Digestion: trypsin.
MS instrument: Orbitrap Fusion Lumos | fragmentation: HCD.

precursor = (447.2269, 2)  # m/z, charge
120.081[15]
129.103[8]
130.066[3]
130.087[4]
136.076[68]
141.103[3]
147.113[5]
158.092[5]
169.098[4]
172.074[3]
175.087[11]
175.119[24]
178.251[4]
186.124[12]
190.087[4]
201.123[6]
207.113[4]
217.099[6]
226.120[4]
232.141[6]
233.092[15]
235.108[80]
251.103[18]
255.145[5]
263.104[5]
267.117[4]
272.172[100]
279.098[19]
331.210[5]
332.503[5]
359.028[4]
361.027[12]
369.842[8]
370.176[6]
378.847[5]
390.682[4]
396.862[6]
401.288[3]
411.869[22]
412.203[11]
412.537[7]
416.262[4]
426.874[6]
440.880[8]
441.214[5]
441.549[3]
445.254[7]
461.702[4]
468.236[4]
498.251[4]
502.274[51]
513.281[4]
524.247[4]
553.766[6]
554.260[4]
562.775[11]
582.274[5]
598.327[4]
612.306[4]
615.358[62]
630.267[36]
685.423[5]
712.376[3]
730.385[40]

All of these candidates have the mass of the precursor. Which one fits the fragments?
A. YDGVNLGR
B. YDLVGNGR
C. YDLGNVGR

Which one? C, YDLGNVGR. Series b and y, matched ions: 5 for A, 6 for B and 8 for C.

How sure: confident, 99%
Identified fragments: 175.119 y1 +R; 232.141 y2 +G; 331.210 y3 +V; 445.254 y4 +N; 502.274 y5 +G; 615.358 y6 +L; 730.385 y7 +D; 279.098 b2 +YD; 158.092 y1-17; 598.327 y6-17; 712.376 y7-18; 251.103 a2; 136.076 imm(Y)